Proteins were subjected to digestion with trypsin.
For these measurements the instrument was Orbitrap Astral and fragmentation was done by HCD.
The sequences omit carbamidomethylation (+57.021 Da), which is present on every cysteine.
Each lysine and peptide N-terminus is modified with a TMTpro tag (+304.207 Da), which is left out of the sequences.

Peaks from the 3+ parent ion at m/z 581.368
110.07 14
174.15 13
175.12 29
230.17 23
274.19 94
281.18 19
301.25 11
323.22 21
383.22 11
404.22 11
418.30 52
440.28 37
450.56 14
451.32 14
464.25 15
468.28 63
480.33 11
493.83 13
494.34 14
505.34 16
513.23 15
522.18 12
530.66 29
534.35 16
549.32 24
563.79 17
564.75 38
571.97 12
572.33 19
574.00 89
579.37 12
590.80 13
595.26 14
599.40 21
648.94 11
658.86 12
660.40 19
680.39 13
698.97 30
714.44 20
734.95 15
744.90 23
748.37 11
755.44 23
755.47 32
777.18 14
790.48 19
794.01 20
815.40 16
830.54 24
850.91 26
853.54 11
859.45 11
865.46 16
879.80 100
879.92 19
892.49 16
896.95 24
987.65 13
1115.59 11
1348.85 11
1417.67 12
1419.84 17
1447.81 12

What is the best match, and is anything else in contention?
IKHPIVGDVR
Estimated probability: 99%

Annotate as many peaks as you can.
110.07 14 imm. H
174.15 13 unknown
175.12 29 y1
230.17 23 unknown
274.19 94 y2
281.18 19 unknown
301.25 11 unknown
323.22 21 unknown
383.22 11 unknown
404.22 11 unknown
418.30 52 b1
440.28 37 unknown
450.56 14 unknown
451.32 14 unknown
464.25 15 unknown
468.28 63 unknown
480.33 11 unknown
493.83 13 unknown
494.34 14 b3^2
505.34 16 unknown
513.23 15 unknown
522.18 12 unknown
530.66 29 unknown
534.35 16 b4-NH3^2
549.32 24 unknown
563.79 17 unknown
564.75 38 unknown
571.97 12 unknown
572.33 19 unknown
574.00 89 unknown
579.37 12 unknown
590.80 13 unknown
595.26 14 unknown
599.40 21 b5^2
648.94 11 b6^2
658.86 12 unknown
660.40 19 unknown
680.39 13 unknown
698.97 30 unknown
714.44 20 unknown
734.95 15 b8^2
744.90 23 unknown
748.37 11 unknown
755.44 23 y7
755.47 32 unknown
777.18 14 unknown
790.48 19 unknown
794.01 20 unknown
815.40 16 unknown
830.54 24 unknown
850.91 26 unknown
853.54 11 unknown
859.45 11 unknown
865.46 16 unknown
879.80 100 unknown
879.92 19 unknown
892.49 16 y8
896.95 24 unknown
987.65 13 b3
1115.59 11 unknown
1348.85 11 unknown
1417.67 12 unknown
1419.84 17 unknown
1447.81 12 unknown